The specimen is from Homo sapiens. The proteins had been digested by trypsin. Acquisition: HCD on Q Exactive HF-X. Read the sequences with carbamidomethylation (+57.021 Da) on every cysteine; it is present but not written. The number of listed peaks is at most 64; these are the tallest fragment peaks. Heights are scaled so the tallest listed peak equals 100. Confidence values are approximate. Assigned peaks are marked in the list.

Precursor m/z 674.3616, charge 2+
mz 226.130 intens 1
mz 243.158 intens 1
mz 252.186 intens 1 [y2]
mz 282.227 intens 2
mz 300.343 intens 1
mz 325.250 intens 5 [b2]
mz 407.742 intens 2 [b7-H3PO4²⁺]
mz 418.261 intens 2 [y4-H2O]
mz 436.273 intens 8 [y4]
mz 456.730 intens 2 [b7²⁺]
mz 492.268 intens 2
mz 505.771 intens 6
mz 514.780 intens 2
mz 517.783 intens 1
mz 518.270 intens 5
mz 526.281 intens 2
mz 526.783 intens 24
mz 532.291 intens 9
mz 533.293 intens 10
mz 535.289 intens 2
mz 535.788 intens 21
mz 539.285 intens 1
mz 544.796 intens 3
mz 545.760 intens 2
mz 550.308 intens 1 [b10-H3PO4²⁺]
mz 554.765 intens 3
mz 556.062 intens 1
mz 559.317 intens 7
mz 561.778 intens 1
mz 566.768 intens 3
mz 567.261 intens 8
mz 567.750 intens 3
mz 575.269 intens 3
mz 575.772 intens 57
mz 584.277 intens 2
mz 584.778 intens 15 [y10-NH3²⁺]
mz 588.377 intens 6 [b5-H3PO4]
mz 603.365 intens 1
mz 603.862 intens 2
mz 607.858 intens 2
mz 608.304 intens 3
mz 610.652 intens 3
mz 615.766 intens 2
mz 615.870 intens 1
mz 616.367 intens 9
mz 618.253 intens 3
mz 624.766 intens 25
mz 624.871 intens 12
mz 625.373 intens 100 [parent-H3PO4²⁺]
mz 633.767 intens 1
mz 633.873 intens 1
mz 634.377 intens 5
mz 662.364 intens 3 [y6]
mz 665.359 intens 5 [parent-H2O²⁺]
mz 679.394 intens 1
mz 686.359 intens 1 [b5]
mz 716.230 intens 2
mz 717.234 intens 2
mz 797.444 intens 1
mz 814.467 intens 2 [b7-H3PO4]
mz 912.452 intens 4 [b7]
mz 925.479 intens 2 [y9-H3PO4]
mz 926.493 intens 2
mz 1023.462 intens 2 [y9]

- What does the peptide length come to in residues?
  Residues: 11.

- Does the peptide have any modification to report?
  Yes. Reportable: a heavy SILAC label on R1, a heavy SILAC label on R2, phosphorylation on S5 and a SILAC label on K11.

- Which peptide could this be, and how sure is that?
  R(+6.02)R(+6.02)PPS(+79.97)PEPSTK(+4.03), 99%

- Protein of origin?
  Spectrin beta chain, non-erythrocytic 1 (SPTBN1, Q01082), residues 2098 to 2108.

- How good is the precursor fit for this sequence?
  Computed m/z 674.3597, giving +2.8 ppm error.

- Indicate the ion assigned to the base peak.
  m/z 625.373 is assigned as parent-H3PO4²⁺, that is, the whole peptide after loss of phosphoric acid.